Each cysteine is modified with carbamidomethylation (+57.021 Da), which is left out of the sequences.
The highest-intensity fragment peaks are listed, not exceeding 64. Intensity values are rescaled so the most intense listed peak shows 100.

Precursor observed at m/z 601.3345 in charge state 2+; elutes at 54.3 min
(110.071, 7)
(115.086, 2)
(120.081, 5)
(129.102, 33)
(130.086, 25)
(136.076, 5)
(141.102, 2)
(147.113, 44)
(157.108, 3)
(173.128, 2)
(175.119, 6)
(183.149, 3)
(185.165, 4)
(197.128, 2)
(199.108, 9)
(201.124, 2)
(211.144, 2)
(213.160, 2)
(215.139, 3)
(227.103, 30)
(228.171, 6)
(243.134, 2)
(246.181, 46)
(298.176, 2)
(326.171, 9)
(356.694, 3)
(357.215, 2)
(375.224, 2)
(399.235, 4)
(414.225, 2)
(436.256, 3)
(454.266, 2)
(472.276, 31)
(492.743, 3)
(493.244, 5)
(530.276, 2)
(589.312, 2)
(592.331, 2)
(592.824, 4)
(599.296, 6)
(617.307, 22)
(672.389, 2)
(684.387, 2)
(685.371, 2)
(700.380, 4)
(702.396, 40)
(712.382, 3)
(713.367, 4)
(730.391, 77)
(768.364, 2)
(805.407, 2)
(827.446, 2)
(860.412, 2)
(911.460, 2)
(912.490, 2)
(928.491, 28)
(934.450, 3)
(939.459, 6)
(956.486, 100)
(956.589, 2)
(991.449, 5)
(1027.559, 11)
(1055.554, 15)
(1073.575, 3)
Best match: RIEMSIPEVK, probability 0.99
PTMs: none
Chemical formula: C52H92N14O16S
Theoretical neutral mass: 1200.6536 Da
Error: +0.7 ppm
Explained intensity: 88%
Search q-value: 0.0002
Observed mass: 1200.654 Da
Residues whose order the peaks leave open: R1-E3
Fragment assignments:
mz,ion
129.102,y1-H2O
130.086,y1-NH3
147.113,y1
173.128,int SI-CO
183.149,int IP-CO
199.108,int PE-CO
201.124,int SI
211.144,int IP
215.139,int IE-CO
227.103,int PE
228.171,y2-H2O
243.134,int IE
246.181,y2
298.176,int SIP
326.171,int PEV
356.694,b6-H2O++
357.215,y3-H2O
375.224,y3
399.235,b3
414.225,b7++
454.266,y4-H2O
472.276,y4
530.276,b4
589.312,a5
592.331,parent-H2O++
592.824,parent-NH3++
599.296,b5-H2O
617.307,b5
672.389,y6
702.396,a6
712.382,b6-H2O
713.367,b6-NH3
730.391,b6
827.446,b7
928.491,a8
939.459,b8-NH3
956.486,b8
1027.559,a9
1055.554,b9

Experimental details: Protease for the digest: trypsin. The instrument was Orbitrap Exploris 480, and the fragmentation method was HCD.